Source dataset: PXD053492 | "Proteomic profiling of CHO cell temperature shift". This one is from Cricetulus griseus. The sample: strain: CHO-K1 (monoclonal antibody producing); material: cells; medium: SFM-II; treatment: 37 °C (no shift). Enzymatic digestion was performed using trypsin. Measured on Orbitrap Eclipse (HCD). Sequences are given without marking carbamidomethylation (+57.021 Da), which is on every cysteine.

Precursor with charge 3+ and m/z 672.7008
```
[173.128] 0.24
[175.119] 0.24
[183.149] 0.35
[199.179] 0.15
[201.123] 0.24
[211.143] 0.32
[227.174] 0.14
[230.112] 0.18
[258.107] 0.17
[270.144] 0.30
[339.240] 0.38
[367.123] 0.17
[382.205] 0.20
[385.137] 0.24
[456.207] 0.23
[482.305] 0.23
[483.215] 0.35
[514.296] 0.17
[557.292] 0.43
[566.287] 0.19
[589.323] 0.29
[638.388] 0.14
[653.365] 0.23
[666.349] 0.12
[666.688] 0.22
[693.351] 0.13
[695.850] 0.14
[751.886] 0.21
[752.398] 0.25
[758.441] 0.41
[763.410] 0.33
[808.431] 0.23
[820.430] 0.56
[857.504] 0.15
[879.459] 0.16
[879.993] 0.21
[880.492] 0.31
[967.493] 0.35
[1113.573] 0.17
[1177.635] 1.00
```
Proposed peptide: LSSLIILM[Dioxidation]PHHVEPLER (40%); alternatively none of these (60%)
Precursor neutral mass: 2015.081 Da
Annotation:
* 173.13 = a_2
* 175.12 = y_1
* 201.12 = b_2
* 270.14 = b_3-H2O
* 514.30 = y_4
* 557.29 = y_9++
* 666.69 = prec-H2O+++
* 751.89 = y_12++
* 808.43 = y_13++
* 879.46 = y_7
* 1113.57 = y_9